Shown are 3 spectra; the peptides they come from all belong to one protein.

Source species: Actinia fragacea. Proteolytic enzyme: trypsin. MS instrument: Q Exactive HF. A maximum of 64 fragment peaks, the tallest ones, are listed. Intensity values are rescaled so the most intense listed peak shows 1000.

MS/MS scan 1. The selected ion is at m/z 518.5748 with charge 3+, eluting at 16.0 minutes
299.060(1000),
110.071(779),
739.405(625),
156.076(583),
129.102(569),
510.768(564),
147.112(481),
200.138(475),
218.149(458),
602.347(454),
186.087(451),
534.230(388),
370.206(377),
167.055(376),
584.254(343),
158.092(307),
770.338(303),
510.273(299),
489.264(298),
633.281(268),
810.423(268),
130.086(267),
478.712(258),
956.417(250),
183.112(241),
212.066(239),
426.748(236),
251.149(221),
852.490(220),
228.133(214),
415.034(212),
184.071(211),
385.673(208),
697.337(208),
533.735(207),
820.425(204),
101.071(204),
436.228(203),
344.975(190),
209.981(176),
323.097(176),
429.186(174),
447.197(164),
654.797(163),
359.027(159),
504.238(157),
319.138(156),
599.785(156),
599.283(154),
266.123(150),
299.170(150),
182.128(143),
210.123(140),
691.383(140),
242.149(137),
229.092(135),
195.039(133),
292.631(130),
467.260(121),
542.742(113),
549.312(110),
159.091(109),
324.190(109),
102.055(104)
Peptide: NNQLQWHENNEK
Match confidence: confident, 99%
Labelled peaks: 101.071 immonium Q | 102.055 immonium E | 110.071 immonium H | 129.102 y1-H2O | 130.086 y1-NH3 | 147.112 y1 | 159.091 immonium W | 212.066 b2-NH3 | 229.092 b2 | 370.206 QLQ internal | 385.673 y6²⁺ | 478.712 y7²⁺ | 504.238 y4 | 533.735 y8-H2O²⁺ | 534.230 y8-NH3²⁺ | 542.742 y8²⁺ | 599.283 y9²⁺ | 599.785 y9²⁺ iso1 | 633.281 y5 | 654.797 y10-NH3²⁺ | 770.338 y6 | 956.417 y7
Another precursor seems to contribute: NALHLAAEAK (2+), giving 186.087 b2 | 218.149 y2 | 299.170 b3 | 436.228 b4 | 489.264 y5 | 549.312 b5 | 602.347 y6 | 691.383 b7 | 739.405 y7 | 820.425 b8 | 852.490 y8

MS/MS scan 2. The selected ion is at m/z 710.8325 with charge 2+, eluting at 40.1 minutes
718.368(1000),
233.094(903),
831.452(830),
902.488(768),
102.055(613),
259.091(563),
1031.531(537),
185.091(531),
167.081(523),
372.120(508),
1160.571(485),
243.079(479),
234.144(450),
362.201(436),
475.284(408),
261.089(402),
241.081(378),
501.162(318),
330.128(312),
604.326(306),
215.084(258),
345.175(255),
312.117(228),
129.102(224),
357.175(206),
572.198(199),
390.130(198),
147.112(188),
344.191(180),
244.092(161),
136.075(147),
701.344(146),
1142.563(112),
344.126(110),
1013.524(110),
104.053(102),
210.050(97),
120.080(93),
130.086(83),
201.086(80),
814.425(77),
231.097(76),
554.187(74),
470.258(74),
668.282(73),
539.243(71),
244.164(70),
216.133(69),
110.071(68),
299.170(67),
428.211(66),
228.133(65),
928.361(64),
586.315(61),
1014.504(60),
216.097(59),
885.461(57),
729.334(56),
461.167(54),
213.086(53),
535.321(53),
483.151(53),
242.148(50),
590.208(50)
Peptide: EMEEALNELQSK
Match confidence: confident, 99%
Labelled peaks: 102.055 a1 | 104.053 immonium M | 129.102 y1-H2O | 130.086 y1-NH3 | 147.112 y1 | 201.086 EA internal | 216.097 QS internal | 216.133 y2-H2O | 228.133 LN internal | 231.097 EE-CO internal | 233.094 a2 | 234.144 y2 | 241.081 EE-H2O internal | 242.148 LQ internal | 243.079 b2-H2O | 244.092 NE internal | 259.091 EE internal | 261.089 b2 | 299.170 ALN internal | 312.117 EEA-H2O internal | 330.128 EEA internal | 344.191 y3-H2O | 345.175 y3-NH3 | 357.175 LNE internal | 362.201 y3 | 372.120 b3-H2O | 390.130 b3 | 428.211 EALN internal | 461.167 MEEA internal | 470.258 LNEL internal | 475.284 y4 | 501.162 b4-H2O | 572.198 b5-H2O | 586.315 y5-H2O | 590.208 b5 | 604.326 y5 | 701.344 y6-NH3 | 718.368 y6 | 814.425 y7-NH3 | 831.452 y7 | 885.461 y8-NH3 | 902.488 y8 | 928.361 b8-H2O | 1013.524 y9-H2O | 1014.504 y9-NH3 | 1031.531 y9 | 1142.563 y10-H2O | 1160.571 y10

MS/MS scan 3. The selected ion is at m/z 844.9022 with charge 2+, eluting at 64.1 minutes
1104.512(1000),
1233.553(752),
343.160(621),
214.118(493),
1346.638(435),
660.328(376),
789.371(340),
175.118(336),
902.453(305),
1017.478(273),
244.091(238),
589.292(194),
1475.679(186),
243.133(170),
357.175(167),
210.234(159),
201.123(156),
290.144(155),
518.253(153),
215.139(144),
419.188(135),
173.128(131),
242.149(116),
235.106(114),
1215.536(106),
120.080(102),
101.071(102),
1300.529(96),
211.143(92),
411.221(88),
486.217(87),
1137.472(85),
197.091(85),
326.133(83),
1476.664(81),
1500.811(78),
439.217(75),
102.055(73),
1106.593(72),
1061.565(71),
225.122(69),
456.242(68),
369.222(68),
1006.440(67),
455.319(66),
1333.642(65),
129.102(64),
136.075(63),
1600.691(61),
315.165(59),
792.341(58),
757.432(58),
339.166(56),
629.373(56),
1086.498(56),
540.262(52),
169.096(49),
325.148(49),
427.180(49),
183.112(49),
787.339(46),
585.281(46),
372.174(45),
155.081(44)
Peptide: VNELESDLEAAVEDR
Match confidence: confident, 99%
Labelled peaks: 102.055 immonium E | 175.118 y1 | 197.091 b2-NH3 | 214.118 b2 | 215.139 EL-CO internal | 225.122 EL-H2O internal | 242.149 AAV internal | 243.133 EL internal | 244.091 NE internal | 290.144 y2 | 315.165 a3 | 325.148 b3-H2O | 326.133 b3-NH3 | 339.166 NEL-H2O internal | 343.160 b3 | 357.175 NEL internal | 372.174 ELE internal | 419.188 y3 | 439.217 b4-NH3 | 456.242 b4 | 486.217 NELE internal | 518.253 y4 | 585.281 b5 | 589.292 y5 | 660.328 y6 | 787.339 b7 | 789.371 y7 | 902.453 y8 | 1017.478 y9 | 1086.498 y10-H2O | 1104.512 y10 | 1215.536 y11-H2O | 1233.553 y11 | 1346.638 y12 | 1475.679 y13

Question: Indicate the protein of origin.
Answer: Major antigen-like (LOC116302485, A0A6P8ILG1, Actinia tenebrosa).